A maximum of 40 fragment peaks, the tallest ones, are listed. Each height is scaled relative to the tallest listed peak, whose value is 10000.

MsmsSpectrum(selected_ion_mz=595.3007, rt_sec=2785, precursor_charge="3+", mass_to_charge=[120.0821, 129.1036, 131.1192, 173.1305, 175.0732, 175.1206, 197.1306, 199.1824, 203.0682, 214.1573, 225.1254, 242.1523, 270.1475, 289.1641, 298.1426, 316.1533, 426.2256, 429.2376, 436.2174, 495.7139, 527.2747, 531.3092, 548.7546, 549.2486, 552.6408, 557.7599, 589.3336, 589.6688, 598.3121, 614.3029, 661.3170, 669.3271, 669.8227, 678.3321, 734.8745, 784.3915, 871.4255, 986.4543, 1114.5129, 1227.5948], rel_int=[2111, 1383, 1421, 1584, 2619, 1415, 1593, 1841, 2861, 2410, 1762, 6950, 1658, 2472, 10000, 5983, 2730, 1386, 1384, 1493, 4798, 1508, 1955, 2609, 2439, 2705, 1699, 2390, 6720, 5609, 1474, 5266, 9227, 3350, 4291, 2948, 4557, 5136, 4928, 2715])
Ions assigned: 175.1206 is y1 +R | 289.1641 is y2 +N | 426.2256 is y3 +H | 527.2747 is y4 +T | 598.3121 is y5 +A | 784.3915 is y6 +W | 871.4255 is y7 +S | 436.2174 is y7++ | 986.4543 is y8 +D | 1114.5129 is y9 +Q | 557.7599 is y9++ | 1227.5948 is y10 +I | 614.3029 is y10++ | 678.3321 is y11++ +Q | 734.8745 is y12++ +L | 203.0682 is b2 +DS | 316.1533 is b3 +L | 429.2376 is b4 +L | 548.7546 is y9-H2O++ | 549.2486 is y9-NH3++ | 669.3271 is y11-H2O++ | 669.8227 is y11-NH3++ | 298.1426 is b3-H2O | 175.0732 is a2 | 214.1573 is int LQ-CO | 242.1523 is int LQ
Top candidate: DSLLQIQDSWATHNR
Probability correct: 99%
Molecular formula: C76H118N24O26
Calculated monoisotopic mass: 1782.8649 Da
Error: +8.6 ppm
Explained intensity: 81%
Order taken from the database: D1-S2

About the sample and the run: The sample analysed here came from Homo sapiens. Fragmentation: HCD.